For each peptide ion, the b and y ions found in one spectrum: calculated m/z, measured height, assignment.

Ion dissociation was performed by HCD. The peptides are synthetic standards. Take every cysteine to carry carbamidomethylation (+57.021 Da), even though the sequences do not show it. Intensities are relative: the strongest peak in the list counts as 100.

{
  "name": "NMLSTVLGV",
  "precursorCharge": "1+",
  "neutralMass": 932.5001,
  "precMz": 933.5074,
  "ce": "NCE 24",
  "mz": [246.091,288.192,359.175,387.260,446.207,488.308,547.254,575.340,646.323,688.424,759.407,816.428],
  "abundance": [9.1,7.0,28.0,3.6,16.3,8.9,13.3,12.9,100.0,6.9,73.1,21.3],
  "assignment": ["b2","y3","b3","y4","b4","y5","b5","y6","b6","y7","b7","b8"]
}

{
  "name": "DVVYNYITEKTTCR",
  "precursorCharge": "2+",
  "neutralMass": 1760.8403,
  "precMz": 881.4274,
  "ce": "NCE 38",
  "mz": [175.119,215.103,314.171,335.150,436.197,448.219,477.234,504.761,537.245,586.292,591.277,643.314,665.340,724.846,754.341,774.380,794.372,794.383,895.430,1008.514,1171.578,1285.620,1448.684,1547.752],
  "abundance": [10.4,100.0,38.2,4.9,7.7,4.5,3.5,3.6,18.7,3.4,2.4,2.0,26.6,3.5,5.0,1.8,16.6,16.6,67.2,45.6,29.7,32.6,24.3,2.8],
  "assignment": ["y1","b2","b3","y2","y3","y7++","b4","y8++","y4","y9++","b5","y10++","y5","y11++","b6","y12++","b13++","y6","y7","y8","y9","y10","y11","y12"]
}

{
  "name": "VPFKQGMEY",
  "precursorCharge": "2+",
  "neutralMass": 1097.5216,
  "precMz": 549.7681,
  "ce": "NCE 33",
  "mz": [182.081,197.128,311.124,344.197,442.164,472.292,499.186,500.234,600.350,627.244,657.372,755.339,788.412,902.408,917.455,999.460],
  "abundance": [30.9,9.5,3.6,1.9,0.6,1.6,0.7,100.0,1.3,6.6,1.9,24.3,5.5,36.8,7.3,22.2],
  "assignment": ["y1","b2","y2","b3","y3","b4","y4","y8++","b5","y5","b6","y6","b7","y7","b8","y8"]
}

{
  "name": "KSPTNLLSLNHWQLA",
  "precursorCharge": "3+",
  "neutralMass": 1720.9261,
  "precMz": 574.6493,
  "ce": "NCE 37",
  "mz": [157.097,203.139,216.134,264.642,313.187,321.184,414.235,517.277,528.278,597.835,603.336,641.362,654.336,696.375,705.380,754.446,760.404,768.379,841.478,881.463,968.495,1068.605,1205.664],
  "abundance": [3.2,56.5,23.4,2.6,3.3,6.0,7.7,2.1,87.1,2.5,29.4,100.0,9.7,16.3,8.7,15.6,12.5,16.0,9.4,3.2,17.8,37.1,13.8],
  "assignment": ["b3++","y2","b2","b5++","b3","b6++","b4","y4","b5","y10++","b11++","b6","y5","b12++","y12++","b7","b13++","y6","b8","y7","y8","b10","b11"]
}

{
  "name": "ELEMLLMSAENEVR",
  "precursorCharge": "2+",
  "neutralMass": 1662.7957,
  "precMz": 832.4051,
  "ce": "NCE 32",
  "mz": [175.119,243.134,274.187,372.177,503.217,517.273,616.301,646.315,717.353,729.385,804.385,935.425,1048.509,1161.593,1292.634,1421.676],
  "abundance": [18.6,35.6,13.6,37.7,17.8,12.4,14.2,13.4,19.7,10.6,82.1,100.0,98.0,38.5,23.3,11.3],
  "assignment": ["y1","b2","y2","b3","b4","y4","b5","y5","y6","b6","y7","y8","y9","y10","y11","y12"]
}

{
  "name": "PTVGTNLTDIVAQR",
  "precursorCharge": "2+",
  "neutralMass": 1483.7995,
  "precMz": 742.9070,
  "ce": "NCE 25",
  "mz": [175.119,199.108,298.176,303.178,355.198,374.215,456.245,473.283,570.288,586.367,643.857,683.372,694.381,701.394,784.420,802.442,899.447,915.526,1012.531,1029.569,1111.599,1130.616,1187.638,1286.706,1387.754],
  "abundance": [13.8,33.3,19.4,10.5,12.8,42.9,10.4,24.3,15.7,23.9,52.4,17.9,16.6,35.0,3.9,90.6,12.4,41.3,9.7,51.3,13.0,28.5,100.0,43.5,4.6],
  "assignment": ["y1","b2","b3","y2","b4","y3","b5","y4","b6","y5","y12++","b7","y13++","y6","b8","y7","b9","y8","b10","y9","b11","y10","y11","y12","y13"]
}

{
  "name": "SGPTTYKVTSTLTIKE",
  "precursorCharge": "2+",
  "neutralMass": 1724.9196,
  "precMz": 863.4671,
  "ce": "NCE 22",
  "mz": [276.155,343.161,389.239,444.209,490.287,562.285,603.371,607.272,618.827,669.351,704.419,725.893,735.367,789.940,791.440,791.451,819.951,834.436,892.499,935.483,991.567,1022.515,1119.662,1123.563,1236.647,1282.725,1337.695,1383.773,1450.779],
  "abundance": [100.0,2.8,20.8,6.2,26.8,5.2,4.0,12.4,4.2,33.5,6.0,12.8,10.2,28.5,37.9,37.9,9.7,21.1,16.8,11.8,20.8,4.7,16.7,6.8,17.5,14.4,15.3,4.5,31.8],
  "assignment": ["y2","b4","y3","b5","y4","b11++","y5","b6","b12++","b13++","y6","b14++","b7","b15++","y14++","y7","y15++","b8","y8","b9","y9","b10","y10","b11","b12","y11","b13","y12","b14"]
}

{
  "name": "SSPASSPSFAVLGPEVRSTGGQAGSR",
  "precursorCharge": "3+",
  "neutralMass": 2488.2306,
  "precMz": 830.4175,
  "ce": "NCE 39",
  "mz": [175.071,175.119,262.151,272.124,343.161,538.284,651.331,679.842,733.359,736.384,785.918,820.391,821.437,894.971,938.487,987.014,1030.530,1074.046,1075.560,1109.564],
  "abundance": [7.7,61.6,6.5,7.3,16.1,29.8,11.1,29.8,6.9,30.2,24.8,14.7,28.1,24.8,19.9,100.0,27.3,33.7,16.1,17.9],
  "assignment": ["b2","y1","y2","b3","b4","y11++","y13++","y14++","y8","y15++","y16++","y9","y17++","y18++","y19++","y20++","y21++","y22++","y11","y23++"]
}

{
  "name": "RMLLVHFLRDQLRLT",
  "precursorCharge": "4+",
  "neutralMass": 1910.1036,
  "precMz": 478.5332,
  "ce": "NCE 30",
  "mz": [120.066,233.150,288.149,375.726,389.251,401.233,427.913,433.582,449.260,451.264,466.605,502.335,507.806,514.317,560.328,581.341,613.385,630.393,641.366,649.870,699.404,745.420,750.444,755.946,812.488],
  "abundance": [10.3,2.3,4.3,16.1,2.6,22.5,3.7,66.3,3.3,1.5,5.1,2.1,24.8,51.0,1.6,100.0,52.4,6.8,6.1,79.0,15.9,1.9,2.0,2.3,2.1],
  "assignment": ["y1","y2","b2","b6++","y3","b3","b10+++","y10+++","b7++","y7++","y11+++","y4","y8++","b4","b13+++","y9++","b5","y5","b10++","y10++","y11++","y6","b6","y12++","y13++"]
}

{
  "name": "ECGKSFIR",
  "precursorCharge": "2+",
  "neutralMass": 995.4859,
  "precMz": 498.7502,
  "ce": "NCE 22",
  "mz": [175.119,288.203,290.081,325.703,347.102,354.214,434.229,435.271,475.197,522.303,650.398,707.420,822.381],
  "abundance": [28.1,7.3,35.9,2.0,5.2,14.1,100.0,14.2,4.4,76.9,9.3,89.0,7.9],
  "assignment": ["y1","y2","b2","y5++","b3","y6++","y7++","y3","b4","y4","y5","y6","b7"]
}